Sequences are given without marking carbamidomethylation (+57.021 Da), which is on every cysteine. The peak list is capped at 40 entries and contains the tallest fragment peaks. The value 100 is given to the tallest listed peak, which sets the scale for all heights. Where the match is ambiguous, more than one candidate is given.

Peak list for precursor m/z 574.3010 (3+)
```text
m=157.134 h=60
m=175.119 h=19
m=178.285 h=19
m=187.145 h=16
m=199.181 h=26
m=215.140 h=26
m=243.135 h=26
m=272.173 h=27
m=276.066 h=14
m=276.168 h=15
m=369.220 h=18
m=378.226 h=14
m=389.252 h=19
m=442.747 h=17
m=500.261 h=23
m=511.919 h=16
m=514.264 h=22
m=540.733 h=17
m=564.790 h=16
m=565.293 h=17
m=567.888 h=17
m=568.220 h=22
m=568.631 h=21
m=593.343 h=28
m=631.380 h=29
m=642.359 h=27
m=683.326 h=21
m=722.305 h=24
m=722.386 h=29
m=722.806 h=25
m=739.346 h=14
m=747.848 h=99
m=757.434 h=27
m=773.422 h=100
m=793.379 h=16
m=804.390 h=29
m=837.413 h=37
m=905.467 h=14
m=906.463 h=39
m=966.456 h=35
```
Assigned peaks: 175.12 y(1) +R, 276.17 y(2) +T, 389.25 y(3) +L, 593.34 y(5) +GF, 722.39 y(6) +E, 837.41 y(7) +D, 966.46 y(8) +E, 514.26 b(4), 642.36 b(5) +K, 378.23 b(6)(2+) +L, 442.75 b(7)(2+) +E, 500.26 b(8)(2+) +D, 369.22 b(6)-H2O(2+), 568.63 precursor-NH3(3+)
Sequence: RDLEKLEDEGFLTR
Match confidence: 0.99
Modifications: none
Chemical formula: C74H121N21O26
Cleavages seen: 9 of 13
Observed mass: 1719.881 Da
Order not fixed by the main ion series: R1-E4, G10-F11

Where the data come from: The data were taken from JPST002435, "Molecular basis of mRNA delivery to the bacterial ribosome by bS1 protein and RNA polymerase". The sample was obtained from Escherichia coli. For digestion, trypsin was used. Fragmentation: HCD; instrument: Orbitrap Fusion Lumos.